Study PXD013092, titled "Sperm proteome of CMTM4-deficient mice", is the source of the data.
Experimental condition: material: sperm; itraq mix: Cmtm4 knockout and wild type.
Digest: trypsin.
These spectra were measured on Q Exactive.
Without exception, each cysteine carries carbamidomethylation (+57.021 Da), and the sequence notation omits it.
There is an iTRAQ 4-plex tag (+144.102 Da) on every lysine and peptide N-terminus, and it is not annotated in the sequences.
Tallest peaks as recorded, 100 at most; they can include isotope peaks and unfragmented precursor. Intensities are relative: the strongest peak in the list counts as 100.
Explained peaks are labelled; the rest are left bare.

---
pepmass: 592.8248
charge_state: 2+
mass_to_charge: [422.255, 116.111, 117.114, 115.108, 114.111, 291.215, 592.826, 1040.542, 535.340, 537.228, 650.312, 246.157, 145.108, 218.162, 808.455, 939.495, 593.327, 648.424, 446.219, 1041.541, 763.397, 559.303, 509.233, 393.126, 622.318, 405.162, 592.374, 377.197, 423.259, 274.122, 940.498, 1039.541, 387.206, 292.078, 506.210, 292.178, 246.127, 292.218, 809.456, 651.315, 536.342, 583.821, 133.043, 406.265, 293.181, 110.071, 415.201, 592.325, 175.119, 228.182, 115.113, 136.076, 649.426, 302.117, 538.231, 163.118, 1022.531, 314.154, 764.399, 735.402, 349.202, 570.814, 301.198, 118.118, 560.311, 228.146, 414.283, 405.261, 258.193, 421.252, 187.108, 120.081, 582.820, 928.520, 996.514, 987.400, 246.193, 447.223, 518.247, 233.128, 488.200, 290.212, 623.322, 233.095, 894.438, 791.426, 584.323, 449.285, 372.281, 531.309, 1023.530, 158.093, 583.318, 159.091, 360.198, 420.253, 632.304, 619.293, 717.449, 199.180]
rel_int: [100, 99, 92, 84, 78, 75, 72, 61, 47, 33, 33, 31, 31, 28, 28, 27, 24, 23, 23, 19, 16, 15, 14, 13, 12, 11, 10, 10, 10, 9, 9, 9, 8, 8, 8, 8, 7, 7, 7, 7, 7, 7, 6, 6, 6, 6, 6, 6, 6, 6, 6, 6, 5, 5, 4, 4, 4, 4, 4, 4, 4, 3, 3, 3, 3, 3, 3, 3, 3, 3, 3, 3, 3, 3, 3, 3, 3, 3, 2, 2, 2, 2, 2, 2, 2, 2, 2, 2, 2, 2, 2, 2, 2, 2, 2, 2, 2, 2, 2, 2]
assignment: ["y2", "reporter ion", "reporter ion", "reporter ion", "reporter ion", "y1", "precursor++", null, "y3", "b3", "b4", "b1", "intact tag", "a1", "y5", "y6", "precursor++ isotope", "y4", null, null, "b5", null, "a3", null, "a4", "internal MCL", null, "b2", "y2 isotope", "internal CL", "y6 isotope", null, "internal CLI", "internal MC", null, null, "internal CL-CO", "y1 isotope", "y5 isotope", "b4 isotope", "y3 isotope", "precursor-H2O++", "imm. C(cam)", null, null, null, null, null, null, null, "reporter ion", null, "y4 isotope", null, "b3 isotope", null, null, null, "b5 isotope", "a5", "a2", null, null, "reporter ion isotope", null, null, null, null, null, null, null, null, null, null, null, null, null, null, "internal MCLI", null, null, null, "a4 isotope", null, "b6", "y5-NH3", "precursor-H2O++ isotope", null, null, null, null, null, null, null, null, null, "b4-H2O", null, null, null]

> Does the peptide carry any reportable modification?
No modification to report.

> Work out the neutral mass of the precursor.
Multiplying (m/z − 1.00728) by 2 gives a neutral mass of 1183.635 Da.

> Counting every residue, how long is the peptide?
A total of 7 residues.

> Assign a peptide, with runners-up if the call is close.
1. TMCLIMK, almost certain

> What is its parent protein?
Sulfide:quinone oxidoreductase, mitochondrial (Sqor, Q9R112), residues 359 to 365.